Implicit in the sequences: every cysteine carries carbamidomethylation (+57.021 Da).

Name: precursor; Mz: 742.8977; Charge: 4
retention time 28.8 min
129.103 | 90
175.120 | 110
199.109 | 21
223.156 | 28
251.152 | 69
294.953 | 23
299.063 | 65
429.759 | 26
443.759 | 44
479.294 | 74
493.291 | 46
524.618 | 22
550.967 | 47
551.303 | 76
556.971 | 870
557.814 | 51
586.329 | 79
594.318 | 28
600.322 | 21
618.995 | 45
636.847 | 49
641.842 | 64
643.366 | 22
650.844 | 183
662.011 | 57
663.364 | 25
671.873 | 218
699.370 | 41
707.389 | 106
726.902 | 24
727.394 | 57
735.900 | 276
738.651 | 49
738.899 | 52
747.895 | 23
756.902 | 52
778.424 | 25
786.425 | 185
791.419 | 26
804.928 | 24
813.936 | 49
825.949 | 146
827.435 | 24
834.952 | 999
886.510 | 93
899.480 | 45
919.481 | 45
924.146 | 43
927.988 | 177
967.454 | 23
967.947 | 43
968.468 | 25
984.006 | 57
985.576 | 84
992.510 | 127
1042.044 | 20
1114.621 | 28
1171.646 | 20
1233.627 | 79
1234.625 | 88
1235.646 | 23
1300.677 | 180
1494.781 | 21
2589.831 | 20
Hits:
#1 AKSKETAGLVEGEPTGAGGGSLSASRAPARR | 0.90
Chemical formula: C122H210N42O44
Precursor error: +4.4 ppm
Organism: Homo sapiens
Peak assignments: 175.120 [y(1)], 199.109 [internal PT], 443.759 [b(9)²⁺], 493.291 [b(10)²⁺], 524.618 [y(17)³⁺], 556.971 [y(18)³⁺], 557.814 [b(11)²⁺], 586.329 [b(12)²⁺], 618.995 [y(20)³⁺], 641.842 [b(13)-H2O²⁺], 643.366 [y(13)²⁺], 650.844 [b(13)²⁺], 662.011 [y(21)³⁺], 663.364 [y(14)-NH3²⁺], 671.873 [y(14)²⁺], 699.370 [b(14)²⁺], 707.389 [y(15)²⁺], 726.902 [y(16)-H2O²⁺], 727.394 [y(16)-NH3²⁺], 735.900 [y(16)²⁺], 738.651 [precursor-NH3⁴⁺], 738.899 [precursor-NH3⁴⁺ M+1], 786.425 [y(17)²⁺], 804.928 [b(17)-H2O²⁺], 813.936 [b(17)²⁺], 825.949 [y(18)-H2O²⁺], 834.952 [y(18)²⁺], 886.510 [b(9)], 899.480 [y(19)²⁺], 919.481 [y(20)-NH3²⁺], 927.988 [y(20)²⁺], 984.006 [y(21)-NH3²⁺], 985.576 [b(10)], 992.510 [y(21)²⁺], 1042.044 [y(22)²⁺], 1114.621 [b(11)], 1171.646 [b(12)], 1235.646 [b(27)²⁺], 1300.677 [b(13)]

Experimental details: This one is from Homo sapiens. The enzyme used for digestion was trypsin. Fragmentation mode: HCD.